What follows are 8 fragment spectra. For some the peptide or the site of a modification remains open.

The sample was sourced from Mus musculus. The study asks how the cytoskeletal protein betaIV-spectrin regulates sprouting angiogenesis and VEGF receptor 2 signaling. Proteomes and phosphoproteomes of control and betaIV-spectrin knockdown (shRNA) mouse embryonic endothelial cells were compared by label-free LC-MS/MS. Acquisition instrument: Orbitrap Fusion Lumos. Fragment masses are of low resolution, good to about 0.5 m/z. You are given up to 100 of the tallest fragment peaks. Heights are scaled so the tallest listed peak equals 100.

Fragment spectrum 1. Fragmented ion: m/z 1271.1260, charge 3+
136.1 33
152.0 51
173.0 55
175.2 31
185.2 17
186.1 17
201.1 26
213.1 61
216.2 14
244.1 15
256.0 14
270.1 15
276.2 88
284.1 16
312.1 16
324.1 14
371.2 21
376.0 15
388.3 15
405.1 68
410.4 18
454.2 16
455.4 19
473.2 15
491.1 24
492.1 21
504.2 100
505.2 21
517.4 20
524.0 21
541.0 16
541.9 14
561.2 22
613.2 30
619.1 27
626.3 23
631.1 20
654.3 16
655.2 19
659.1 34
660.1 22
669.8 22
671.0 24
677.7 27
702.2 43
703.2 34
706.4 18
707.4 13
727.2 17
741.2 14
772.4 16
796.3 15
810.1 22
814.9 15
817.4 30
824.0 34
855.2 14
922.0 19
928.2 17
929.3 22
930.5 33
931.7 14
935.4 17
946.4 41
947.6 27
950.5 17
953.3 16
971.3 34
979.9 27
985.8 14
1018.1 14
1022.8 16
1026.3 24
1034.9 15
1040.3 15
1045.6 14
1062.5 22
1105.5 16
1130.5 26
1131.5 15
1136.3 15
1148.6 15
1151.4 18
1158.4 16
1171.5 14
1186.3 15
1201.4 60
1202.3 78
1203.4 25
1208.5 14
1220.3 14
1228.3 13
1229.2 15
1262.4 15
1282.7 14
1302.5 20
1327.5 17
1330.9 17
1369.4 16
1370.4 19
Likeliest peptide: TVSTQHSTES[Phospho]QDNDQPDYDS[Phospho]VASDEDT[Phospho]DVETR
Chance of being right: 0.40
Next best: TVSTQHSTES[Phospho]QDNDQPDYDSVAS[Phospho]DEDT[Phospho]DVETR (0.20); TVSTQHST[Phospho]ESQDNDQPDYDS[Phospho]VASDEDT[Phospho]DVETR (0.10); TVSTQHST[Phospho]ESQDNDQPDYDSVAS[Phospho]DEDT[Phospho]DVETR (0.05)
Ion assignments (best match):
y4 504.2
y2 276.2
y3 405.1
a2 173.0
y6-98 702.2
y8-98 946.4
b9 971.3
Imm-Y 136.1
y1 175.2
y7-98 817.4
y5 619.1
y8-98+i 947.6
b2 201.1
y8-18 1026.3
b4-18 or b7^2 371.2
y4+i 505.2
b5 517.4
b6 654.3
b3-18 270.1
y10-98 1148.6
b7 741.2

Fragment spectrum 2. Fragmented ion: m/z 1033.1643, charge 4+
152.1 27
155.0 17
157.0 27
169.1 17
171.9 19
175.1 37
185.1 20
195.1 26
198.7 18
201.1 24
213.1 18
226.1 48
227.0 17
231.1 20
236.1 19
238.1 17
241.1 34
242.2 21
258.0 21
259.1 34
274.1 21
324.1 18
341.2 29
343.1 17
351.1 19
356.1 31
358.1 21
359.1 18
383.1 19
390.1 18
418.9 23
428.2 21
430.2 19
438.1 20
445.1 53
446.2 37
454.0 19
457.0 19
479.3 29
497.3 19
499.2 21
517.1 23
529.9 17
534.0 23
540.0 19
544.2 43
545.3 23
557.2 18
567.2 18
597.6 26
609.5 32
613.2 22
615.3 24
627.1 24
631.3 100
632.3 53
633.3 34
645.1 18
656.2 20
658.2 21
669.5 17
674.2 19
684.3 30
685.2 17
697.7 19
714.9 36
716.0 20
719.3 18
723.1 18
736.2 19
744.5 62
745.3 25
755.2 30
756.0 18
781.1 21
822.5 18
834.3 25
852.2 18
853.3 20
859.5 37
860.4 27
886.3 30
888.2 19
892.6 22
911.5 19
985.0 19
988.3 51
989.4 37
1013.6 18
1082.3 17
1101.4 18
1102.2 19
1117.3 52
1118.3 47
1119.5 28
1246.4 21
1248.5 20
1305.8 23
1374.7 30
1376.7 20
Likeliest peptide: none found

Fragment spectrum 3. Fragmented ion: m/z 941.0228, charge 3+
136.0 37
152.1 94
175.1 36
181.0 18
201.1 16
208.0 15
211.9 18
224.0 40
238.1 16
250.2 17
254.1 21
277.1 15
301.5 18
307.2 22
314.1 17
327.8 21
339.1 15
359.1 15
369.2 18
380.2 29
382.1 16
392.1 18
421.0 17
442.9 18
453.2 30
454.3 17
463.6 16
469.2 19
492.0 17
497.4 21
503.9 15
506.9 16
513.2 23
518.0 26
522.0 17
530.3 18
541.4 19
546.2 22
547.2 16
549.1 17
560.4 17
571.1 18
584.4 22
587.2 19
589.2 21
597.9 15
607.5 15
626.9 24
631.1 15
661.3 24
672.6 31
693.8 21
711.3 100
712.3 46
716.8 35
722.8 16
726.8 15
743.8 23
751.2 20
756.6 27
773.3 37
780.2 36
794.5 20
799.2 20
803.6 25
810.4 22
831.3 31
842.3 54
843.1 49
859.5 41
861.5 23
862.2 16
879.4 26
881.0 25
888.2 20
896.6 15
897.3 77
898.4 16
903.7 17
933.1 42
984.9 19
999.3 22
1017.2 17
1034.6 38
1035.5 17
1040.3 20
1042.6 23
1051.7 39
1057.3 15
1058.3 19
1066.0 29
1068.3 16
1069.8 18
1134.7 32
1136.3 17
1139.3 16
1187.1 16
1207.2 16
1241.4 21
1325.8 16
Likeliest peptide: ATS[Phospho]PSS[Phospho]S[Phospho]VSGDFDDGHHSVPTPGPSR
Chance of being right: 0.30
Next best: ATS[Phospho]PS[Phospho]SS[Phospho]VSGDFDDGHHSVPTPGPSR (0.15); AT[Phospho]S[Phospho]PSSS[Phospho]VSGDFDDGHHSVPTPGPSR (0.10); AT[Phospho]SPSS[Phospho]S[Phospho]VSGDFDDGHHSVPTPGPSR (0.05)
Ion assignments (best match):
y7 711.3
y9 897.3
y7+i 712.3
y18^2 933.1
y10 1034.6
y1 175.1
y13^2 672.6
y20^2 1066.0
y9-18 879.4
y15^2 803.6
y5 513.2
y8 810.4
y23^2 1241.4
y10+i 1035.5
y9+i 898.4
y3 359.1
b4-98 339.1

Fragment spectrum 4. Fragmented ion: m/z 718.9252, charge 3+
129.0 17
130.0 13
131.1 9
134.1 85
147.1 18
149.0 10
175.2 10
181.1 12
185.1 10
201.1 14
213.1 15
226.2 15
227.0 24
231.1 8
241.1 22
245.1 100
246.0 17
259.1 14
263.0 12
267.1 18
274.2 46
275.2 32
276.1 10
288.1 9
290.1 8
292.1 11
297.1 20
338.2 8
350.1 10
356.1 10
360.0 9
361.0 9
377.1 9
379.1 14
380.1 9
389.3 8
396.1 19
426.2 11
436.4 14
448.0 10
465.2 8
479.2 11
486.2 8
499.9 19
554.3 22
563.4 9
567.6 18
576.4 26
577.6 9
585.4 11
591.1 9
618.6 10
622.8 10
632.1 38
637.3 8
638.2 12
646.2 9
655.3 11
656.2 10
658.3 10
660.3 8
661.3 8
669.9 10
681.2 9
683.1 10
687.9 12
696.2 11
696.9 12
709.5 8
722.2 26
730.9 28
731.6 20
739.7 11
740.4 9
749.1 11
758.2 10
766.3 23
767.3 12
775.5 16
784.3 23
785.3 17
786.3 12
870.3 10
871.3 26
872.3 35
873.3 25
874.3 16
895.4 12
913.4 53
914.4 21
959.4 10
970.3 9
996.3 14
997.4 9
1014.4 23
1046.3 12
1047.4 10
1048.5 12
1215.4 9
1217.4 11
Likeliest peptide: KPAQETEETS[Phospho]SQES[Phospho]AEED
Chance of being right: 0.60
Next best: KPAQETEETSS[Phospho]QES[Phospho]AEED (0.25); KPAQETEETS[Phospho]S[Phospho]QESAEED (0.10)
Protein's organism: Mus musculus
Ion assignments (best match):
y2-18 245.1
y1 134.1
b8 913.4
b7 784.3
b9 1014.4
b7-18 766.3
b5 554.3
b8+i 914.4
b3 297.1
b2 226.2
b4^2 213.1
b8-18 895.4
y2 263.0
b6 655.3
b3^2 149.0
b6-18 637.3

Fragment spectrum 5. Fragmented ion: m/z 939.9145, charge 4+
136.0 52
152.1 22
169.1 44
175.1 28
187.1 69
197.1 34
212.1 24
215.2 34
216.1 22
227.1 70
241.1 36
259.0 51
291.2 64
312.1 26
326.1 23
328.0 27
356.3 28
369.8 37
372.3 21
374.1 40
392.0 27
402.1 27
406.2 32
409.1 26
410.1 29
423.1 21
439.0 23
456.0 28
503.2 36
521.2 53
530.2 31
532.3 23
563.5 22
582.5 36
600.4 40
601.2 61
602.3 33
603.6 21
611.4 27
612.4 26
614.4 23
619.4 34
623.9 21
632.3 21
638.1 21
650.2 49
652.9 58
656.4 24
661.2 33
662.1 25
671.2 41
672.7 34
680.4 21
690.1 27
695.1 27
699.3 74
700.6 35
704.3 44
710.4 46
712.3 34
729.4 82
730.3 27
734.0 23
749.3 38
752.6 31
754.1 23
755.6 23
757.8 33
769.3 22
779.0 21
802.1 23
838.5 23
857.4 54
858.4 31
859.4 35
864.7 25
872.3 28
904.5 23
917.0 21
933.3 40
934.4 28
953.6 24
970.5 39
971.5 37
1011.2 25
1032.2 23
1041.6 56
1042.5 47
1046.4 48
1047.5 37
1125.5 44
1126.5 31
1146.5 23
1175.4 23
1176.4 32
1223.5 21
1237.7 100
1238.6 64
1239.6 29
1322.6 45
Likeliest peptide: RGNNSAVGS[Phospho]NADLT[Phospho]IEEDEEEEPVALQQAQQVR
Chance of being right: 0.90
Next best: RGNNS[Phospho]AVGSNADLT[Phospho]IEEDEEEEPVALQQAQQVR (0.10)
Modifications: phosphorylation on S9 and phosphorylation on T14
Error: -0.6 ppm
Protein's organism: Mus musculus
Ion assignments (best match):
y11 1237.7
y6 729.4
b7 699.3
y11+i 1238.6
y5 601.2
y9 1041.6
y7 857.4
y9+i 1042.5
b14-98^2 710.4
b12-98 1125.5
b6 600.4
y8 970.5
y7+i 858.4
y4 530.2
b12-98+i 1126.5
y1 175.1
y6+i 730.3
y3 402.1
b18-98^2 953.6
b12 1223.5

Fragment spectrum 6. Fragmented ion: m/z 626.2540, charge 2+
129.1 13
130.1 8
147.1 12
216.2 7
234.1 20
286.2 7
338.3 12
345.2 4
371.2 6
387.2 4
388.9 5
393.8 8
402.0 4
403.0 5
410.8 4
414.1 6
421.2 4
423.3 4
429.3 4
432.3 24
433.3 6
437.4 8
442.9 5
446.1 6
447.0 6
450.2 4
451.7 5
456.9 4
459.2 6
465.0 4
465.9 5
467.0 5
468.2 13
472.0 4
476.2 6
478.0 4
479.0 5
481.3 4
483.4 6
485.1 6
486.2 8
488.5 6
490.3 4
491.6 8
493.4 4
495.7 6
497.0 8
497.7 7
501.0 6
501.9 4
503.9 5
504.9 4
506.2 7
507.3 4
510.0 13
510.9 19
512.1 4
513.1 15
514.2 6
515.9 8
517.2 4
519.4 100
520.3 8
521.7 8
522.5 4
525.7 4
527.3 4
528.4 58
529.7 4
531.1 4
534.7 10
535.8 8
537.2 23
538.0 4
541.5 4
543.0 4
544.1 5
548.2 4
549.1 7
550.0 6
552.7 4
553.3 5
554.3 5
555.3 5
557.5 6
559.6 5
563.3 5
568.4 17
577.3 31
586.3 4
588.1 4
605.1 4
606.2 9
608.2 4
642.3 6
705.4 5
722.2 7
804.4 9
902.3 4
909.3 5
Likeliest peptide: REISS[Phospho]S[Phospho]PTSK
Chance of being right: 0.40
Next best: REISS[Phospho]SPT[Phospho]SK (0.20); REIS[Phospho]SS[Phospho]PTSK (0.15); REISSS[Phospho]PT[Phospho]SK (0.10)
Protein's organism: Mus musculus
Ion assignments (best match):
prec-98^2 577.3
y4 432.3
y2 234.1
b8^2 510.0
b4-18 468.2
a1 or y1-18 129.1
y1 147.1
b4 486.2
b6-98 722.2
b2 286.2
a3 371.2
y4+i 433.3
b5-98 555.3

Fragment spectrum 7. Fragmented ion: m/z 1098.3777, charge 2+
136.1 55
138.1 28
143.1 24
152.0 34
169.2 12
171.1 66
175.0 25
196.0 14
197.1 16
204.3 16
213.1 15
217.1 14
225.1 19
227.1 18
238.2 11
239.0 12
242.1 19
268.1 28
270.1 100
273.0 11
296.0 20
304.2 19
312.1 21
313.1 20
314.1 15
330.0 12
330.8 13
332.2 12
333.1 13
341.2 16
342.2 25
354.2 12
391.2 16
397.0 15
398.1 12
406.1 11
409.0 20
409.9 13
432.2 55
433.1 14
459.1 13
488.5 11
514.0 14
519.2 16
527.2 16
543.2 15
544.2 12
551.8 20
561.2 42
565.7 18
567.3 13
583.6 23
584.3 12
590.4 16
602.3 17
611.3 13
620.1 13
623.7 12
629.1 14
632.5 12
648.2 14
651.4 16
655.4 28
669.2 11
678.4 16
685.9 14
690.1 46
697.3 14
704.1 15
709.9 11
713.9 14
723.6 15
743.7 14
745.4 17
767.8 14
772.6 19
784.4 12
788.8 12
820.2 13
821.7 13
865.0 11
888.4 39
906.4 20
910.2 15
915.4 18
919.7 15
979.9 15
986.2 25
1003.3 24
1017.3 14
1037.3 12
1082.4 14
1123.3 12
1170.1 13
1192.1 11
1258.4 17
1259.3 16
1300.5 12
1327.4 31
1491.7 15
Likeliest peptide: GLVAAY[Phospho]S[Phospho]GESDS[Phospho]EEEQER
Chance of being right: 0.35
Next best: GLVAAY[Phospho]S[Phospho]GES[Phospho]DSEEEQER (0.35); GLVAAYS[Phospho]GES[Phospho]DS[Phospho]EEEQER (0.20); GLVAAY[Phospho]SGES[Phospho]DS[Phospho]EEEQER (0.05)
Protein's organism: Mus musculus
Ion assignments (best match):
b3 270.1
b2 171.1
y3 432.2
y5 690.1
y4 561.2
y7-98 888.4
b6 655.4
y1 175.0
y7 986.2
a2 143.1
y8-98 1003.3
a3 242.1
y2 304.2
b4 341.2
b9-98 910.2
y4-18 543.2
y3+i 433.1

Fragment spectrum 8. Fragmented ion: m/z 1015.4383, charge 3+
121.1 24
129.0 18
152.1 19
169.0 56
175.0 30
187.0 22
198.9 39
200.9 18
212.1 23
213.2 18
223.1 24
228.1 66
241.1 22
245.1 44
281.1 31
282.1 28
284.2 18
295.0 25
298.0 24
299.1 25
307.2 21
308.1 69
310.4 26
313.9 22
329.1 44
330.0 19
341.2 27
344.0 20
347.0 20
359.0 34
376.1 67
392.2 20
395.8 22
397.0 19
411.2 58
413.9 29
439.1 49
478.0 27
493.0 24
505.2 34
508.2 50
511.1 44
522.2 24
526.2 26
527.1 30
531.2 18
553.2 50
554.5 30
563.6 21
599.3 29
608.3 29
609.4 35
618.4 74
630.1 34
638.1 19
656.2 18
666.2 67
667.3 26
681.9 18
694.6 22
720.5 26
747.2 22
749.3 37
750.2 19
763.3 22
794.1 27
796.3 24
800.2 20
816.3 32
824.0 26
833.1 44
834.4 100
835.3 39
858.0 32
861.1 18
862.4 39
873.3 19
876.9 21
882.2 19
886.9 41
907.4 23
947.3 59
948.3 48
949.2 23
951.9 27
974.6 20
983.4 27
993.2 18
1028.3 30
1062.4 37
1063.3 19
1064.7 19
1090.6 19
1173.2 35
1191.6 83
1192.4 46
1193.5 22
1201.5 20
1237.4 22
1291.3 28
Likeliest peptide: [Gln->pyro-Glu]-QTLINIPALNDS[Phospho]DS[Phospho]EVEDISEIESNR
Chance of being right: 0.98
Modifications: cyclisation to pyroglutamate on the N-terminus, phosphorylation on S12 and phosphorylation on S14
Error: -0.6 ppm
Protein's organism: Mus musculus
Ion assignments:
y7 or b8 834.4
y10 1191.6
y5 618.4
b3-18 308.1
y3 376.1
b6 666.2
y8 947.3
b5 553.2
b4 439.1
y10+i 1192.4
y9 1062.4
y4 505.2
y1 175.0
y13^2 794.1
b6+i 667.3
a3 298.0
b7 763.3
y6 747.2
y9+i 1063.3